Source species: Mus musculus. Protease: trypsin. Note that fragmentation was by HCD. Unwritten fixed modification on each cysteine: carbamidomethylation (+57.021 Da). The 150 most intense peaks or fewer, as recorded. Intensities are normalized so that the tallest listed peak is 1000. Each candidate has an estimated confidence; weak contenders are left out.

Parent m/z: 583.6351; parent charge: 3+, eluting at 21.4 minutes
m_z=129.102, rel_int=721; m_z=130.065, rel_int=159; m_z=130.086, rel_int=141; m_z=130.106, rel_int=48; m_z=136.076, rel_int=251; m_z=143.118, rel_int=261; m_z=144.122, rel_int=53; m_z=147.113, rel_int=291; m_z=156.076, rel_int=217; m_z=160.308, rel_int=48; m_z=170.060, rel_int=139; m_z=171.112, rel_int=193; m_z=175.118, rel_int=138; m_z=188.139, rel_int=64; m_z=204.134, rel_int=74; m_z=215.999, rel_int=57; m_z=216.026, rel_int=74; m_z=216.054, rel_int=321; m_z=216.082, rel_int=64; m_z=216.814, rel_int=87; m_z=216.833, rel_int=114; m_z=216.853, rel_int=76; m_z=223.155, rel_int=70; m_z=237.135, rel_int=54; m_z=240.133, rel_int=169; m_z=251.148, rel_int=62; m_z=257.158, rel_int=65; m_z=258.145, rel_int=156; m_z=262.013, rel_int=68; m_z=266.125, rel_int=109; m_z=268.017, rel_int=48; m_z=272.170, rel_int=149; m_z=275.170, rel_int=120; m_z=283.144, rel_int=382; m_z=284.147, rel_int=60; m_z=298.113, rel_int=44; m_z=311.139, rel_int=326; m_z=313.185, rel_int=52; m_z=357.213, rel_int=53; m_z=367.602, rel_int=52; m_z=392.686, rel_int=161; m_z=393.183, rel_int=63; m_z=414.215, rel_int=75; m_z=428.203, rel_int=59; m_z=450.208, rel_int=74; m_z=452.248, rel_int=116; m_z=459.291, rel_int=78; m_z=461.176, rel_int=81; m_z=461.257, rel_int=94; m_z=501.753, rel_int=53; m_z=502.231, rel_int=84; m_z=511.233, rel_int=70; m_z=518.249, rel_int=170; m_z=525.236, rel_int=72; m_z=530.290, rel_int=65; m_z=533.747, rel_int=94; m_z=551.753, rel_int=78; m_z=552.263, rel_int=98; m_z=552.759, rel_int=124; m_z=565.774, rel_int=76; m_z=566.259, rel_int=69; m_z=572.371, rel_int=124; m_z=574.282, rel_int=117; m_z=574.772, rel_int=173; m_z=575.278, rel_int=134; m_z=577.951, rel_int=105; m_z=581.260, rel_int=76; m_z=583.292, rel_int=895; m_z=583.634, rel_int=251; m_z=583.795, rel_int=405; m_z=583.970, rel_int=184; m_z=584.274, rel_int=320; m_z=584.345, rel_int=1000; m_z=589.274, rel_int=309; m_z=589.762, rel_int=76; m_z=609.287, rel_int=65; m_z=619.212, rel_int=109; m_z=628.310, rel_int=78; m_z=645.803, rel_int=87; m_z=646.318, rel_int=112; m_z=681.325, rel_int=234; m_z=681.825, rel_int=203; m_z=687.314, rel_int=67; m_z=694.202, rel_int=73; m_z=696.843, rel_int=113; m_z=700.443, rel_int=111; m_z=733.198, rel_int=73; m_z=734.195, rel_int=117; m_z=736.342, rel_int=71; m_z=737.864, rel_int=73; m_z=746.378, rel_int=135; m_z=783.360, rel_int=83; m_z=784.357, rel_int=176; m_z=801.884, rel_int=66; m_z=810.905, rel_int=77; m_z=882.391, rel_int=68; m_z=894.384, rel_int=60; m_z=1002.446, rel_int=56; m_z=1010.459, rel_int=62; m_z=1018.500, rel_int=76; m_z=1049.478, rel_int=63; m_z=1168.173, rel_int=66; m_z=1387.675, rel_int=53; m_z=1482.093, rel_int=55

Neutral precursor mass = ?
It is 1747.883 Da, since (m/z − 1.00728) × 3 gives that value.

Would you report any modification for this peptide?
No, none.

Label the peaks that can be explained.
  147.113 y1+ +K
  275.170 y2+ +Q
  459.291 y4+ +AL
  572.371 y5+ +L
  700.443 y6+ +Q
  628.310 y11++
  696.843 y12++ +H
  746.378 y13++ +V
  810.905 y14++ +E
  258.145 b2+ +KE
  357.213 b3+ +V
  609.287 b5+ +HD
  1049.478 b9+
  525.236 b9++
  589.274 b10++ +Q
  645.803 b11++ +L
  681.325 b12++ +A
  737.864 b13++ +L
  801.884 b14++ +Q
  129.102 y1-H2O+
  130.086 y1-NH3+
  257.158 y2-H2O+
  240.133 b2-H2O+
  894.384 b8-H2O+
  577.951 p-NH3+++
  583.634 p+++
  313.185 int. QLA
  130.106 y1-H2O+ isotope
  583.970 p+++ isotope
  681.825 b12++ isotope

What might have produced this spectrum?
KEVHDSESHQLALQK
Certainty: 99%